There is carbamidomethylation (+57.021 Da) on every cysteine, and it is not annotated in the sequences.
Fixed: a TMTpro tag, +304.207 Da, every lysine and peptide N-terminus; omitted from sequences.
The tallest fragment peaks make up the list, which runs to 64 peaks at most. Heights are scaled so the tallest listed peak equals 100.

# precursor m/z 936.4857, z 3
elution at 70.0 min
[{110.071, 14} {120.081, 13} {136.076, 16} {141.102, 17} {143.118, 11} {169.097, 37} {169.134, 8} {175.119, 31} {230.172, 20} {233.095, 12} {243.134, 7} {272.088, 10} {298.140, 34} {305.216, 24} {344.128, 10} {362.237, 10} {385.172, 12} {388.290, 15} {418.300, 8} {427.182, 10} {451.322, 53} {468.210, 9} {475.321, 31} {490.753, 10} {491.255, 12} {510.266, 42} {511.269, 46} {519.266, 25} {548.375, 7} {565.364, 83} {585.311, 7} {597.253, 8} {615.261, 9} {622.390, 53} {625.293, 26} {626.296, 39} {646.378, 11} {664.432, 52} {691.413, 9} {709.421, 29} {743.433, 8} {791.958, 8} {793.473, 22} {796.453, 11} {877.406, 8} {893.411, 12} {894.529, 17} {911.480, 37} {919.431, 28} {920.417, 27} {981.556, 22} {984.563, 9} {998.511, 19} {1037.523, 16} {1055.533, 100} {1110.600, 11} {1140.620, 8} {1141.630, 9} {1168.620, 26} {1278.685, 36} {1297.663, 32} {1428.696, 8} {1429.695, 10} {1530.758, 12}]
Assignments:
mz,ion
451.32,y1 +K
565.36,y2 +N
664.43,y3 +V
793.47,y4 +E
894.53,y5 +T
981.56,y6 +S
1110.60,y7 +E
1278.69,y9 +PA
362.24,b1 +G
475.32,b2 +L
622.39,b3 +F
709.42,b4 +S
796.45,b5 +S
911.48,b6 +D
998.51,b7 +S
1055.53,b8 +G
1168.62,b9 +I
1297.66,b10 +E
1428.70,b11 +M
691.41,b4-H2O
1037.52,b8-H2O
1140.62,a9
141.10,PA-CO internal
169.10,PA internal
233.10,MT internal
243.13,IE internal
298.14,PAE internal
385.17,PAES internal
615.26,PAESTE internal
120.08,Imm-F
305.22,intact tag
1141.63,a9 isotope
1429.70,b11 isotope
Ranking:
1) GLFSSDSGIEMTPAESTEVNK (prob. 99%)
PTMs: only the fixed ones; Theoretical neutral mass: 2806.4192 Da; Mass error: +5.7 ppm; Explained intensity: 63%; Cleavages seen: 19 of 20; Source protein: Reticulon-1 (RTN1, Q16799); Protein's organism: Homo sapiens; Observed mass: 2806.435 Da; Stretches of unproven order: P13-A14

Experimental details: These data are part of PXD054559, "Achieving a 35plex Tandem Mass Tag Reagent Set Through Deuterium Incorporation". Organism of origin: Homo sapiens. Recorded for this sample: material: cells. Peptides were produced with trypsin as the protease. Peptide fragmentation: HCD.